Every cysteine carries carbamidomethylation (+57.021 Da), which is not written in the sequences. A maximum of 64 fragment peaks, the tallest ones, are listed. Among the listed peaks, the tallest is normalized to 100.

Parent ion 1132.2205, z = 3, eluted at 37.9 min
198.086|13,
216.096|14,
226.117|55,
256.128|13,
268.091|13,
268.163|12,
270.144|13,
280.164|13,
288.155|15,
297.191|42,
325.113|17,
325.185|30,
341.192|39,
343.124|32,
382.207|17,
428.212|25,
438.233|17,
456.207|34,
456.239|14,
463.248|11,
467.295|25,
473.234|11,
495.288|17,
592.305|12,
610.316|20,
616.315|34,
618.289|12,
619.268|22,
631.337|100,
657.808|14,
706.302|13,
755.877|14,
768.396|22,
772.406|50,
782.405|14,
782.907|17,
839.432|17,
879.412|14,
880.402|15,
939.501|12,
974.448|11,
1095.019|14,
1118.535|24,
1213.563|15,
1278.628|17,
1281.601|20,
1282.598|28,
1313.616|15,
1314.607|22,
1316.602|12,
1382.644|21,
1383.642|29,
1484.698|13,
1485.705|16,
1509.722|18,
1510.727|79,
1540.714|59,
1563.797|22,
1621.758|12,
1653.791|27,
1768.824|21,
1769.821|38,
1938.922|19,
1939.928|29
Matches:
1) QSSGLYSLSSVVSVTSSSQPVTCN[Deamidated]VAHPATNTK (confidence 0.75)
Ions assigned: y4 at 463.248, y6 at 631.337, y7 at 768.396, y8 at 839.432, y11 at 1213.563, y12 at 1314.607, y12++ at 657.808, y14 at 1510.727, y14++ at 755.877, b2 at 216.096, b5 at 473.234, b27++ at 1382.644, y15-NH3 at 1621.758, y29-NH3++ at 1509.722, b2-H2O at 198.086, b4-NH3 at 343.124, b5-NH3 at 456.207, b6-H2O at 618.289, b6-NH3 at 619.268, b7-NH3 at 706.302, b13-NH3 at 1278.628, internal-PAT at 270.144, internal-SLS at 288.155, internal-QPV at 325.185

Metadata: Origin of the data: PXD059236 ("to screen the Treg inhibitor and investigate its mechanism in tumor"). Sample: Homo sapiens. Conditions of this sample: strain: HEK293T expressing RUNX1-Clu-Myc; genotype: overexpression of RUNX1-Clu-Myc; treatment: MG132 then Lanatoside C; dose: MG132 5 µM; time: MG132 1 h, then Lanatoside C 6 h. The digest was prepared with trypsin. Fragmentation was carried out by HCD, with Orbitrap Fusion Lumos as the instrument.